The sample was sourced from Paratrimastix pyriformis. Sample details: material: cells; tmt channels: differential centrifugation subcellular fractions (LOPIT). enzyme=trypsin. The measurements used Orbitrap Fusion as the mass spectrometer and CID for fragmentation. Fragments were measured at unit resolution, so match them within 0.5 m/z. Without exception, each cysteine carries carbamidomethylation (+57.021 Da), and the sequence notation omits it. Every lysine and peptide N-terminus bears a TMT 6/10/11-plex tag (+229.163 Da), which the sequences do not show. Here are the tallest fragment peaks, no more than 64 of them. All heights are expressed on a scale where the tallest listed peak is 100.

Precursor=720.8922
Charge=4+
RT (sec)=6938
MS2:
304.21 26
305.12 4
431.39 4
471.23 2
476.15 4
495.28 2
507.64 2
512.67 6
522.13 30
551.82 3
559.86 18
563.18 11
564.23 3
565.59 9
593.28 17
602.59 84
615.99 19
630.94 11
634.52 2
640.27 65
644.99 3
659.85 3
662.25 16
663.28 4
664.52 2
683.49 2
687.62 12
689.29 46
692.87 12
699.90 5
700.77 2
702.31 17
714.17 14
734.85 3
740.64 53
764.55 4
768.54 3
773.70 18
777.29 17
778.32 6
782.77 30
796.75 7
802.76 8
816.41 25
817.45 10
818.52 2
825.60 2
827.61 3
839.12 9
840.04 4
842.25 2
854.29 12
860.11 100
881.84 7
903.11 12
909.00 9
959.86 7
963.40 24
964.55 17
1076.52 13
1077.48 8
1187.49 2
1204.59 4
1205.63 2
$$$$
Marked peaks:
y2 +ER	304.21
y4 +GD	476.15
y5 +S	563.18
y6 +V	662.25
y7 +D	777.29
y8 +W	963.40
y9 +L	1076.52
y10 +Q	1204.59
y16^3	689.29
b2 +QI	471.23
b5 +MVD	816.41
b7^2 +GK	615.99
b9^2 +PV	714.17
b10^2 +H	782.77
b10^3	522.13
b11^2 +L	839.12
b11^3	559.86
b13^3 +QL	640.27
b14^3 +W	702.31
b15^3 +D	740.64
b19^3	860.11
y10-NH3	1187.49
b12^3 or y10^2	602.59
b16^3 or b10-H2O^2	773.70
b12^2 or b20^3	903.11
y5+i	564.23
y6+i	663.28
y7+i	778.32
b5+i	817.45
y8+i	964.55
y9+i	1077.48
Candidates, best first:
#1 QIMVDGKPVHLQLWDVSGDER, 99%
Modified residues: only the fixed ones; Formula: C122[13C]8H208N32[15N]2O37S; Calculated mass: 2879.5369 Da; Share of listed intensity explained: 80%; Cleavages seen: 13 of 20; From protein: Ras-related protein Rab-32 (PAPYR_10759, A0ABQ8U575); Species: Paratrimastix pyriformis; Neutral mass: 2879.540 Da